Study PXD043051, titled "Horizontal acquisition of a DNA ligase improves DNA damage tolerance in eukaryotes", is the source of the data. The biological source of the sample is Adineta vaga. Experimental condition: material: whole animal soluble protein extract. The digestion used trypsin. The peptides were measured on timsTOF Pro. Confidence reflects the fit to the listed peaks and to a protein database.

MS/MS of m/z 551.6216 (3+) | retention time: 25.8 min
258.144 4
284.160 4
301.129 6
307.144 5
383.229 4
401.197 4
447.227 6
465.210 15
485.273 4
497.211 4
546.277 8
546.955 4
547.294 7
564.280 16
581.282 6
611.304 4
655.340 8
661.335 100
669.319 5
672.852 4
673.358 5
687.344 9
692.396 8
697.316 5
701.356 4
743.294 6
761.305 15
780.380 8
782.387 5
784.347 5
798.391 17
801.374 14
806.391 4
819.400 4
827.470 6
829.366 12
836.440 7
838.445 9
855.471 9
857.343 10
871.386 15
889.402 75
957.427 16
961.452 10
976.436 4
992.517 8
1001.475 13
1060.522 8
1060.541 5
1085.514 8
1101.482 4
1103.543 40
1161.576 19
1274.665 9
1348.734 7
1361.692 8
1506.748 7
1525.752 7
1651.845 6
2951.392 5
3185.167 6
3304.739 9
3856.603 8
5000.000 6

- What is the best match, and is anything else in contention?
  KYSVTIYHPVGTC(cam)K
How sure: very strong

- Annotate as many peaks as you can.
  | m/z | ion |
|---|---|
| 661.34 | y6 |
| 798.39 | y7 |
| 564.28 | y5 |
| 465.21 | y4 |
| 961.45 | y8 |
| 855.47 | b7 |
| 838.45 | b7-NH3 |
| 1274.67 | y11 |
| 546.28 | y5-H2O |
| 780.38 | y7-H2O |
| 1361.69 | y12 |
| 692.40 | b6 |
| 992.52 | b8 |
| 1506.75 | b13 |
| 827.47 | a7 |
| 307.14 | y2 |
| 258.14 | VGT internal |

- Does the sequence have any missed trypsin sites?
  1 left uncut: after K1.

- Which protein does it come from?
  Glucose-methanol-choline oxidoreductase N-terminal domain-containing protein (JYZ213_LOCUS37854, A0A819W5L4, Adineta steineri), residues 529 to 542; it is shared, with other genes numbering 3.

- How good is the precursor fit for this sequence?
  Calc. m/z 551.6203, error +2.3 ppm.

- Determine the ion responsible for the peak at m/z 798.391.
  Peak at m/z 798.391, assigned y7: the last 7 residues (HPVGTCK), charge 1+.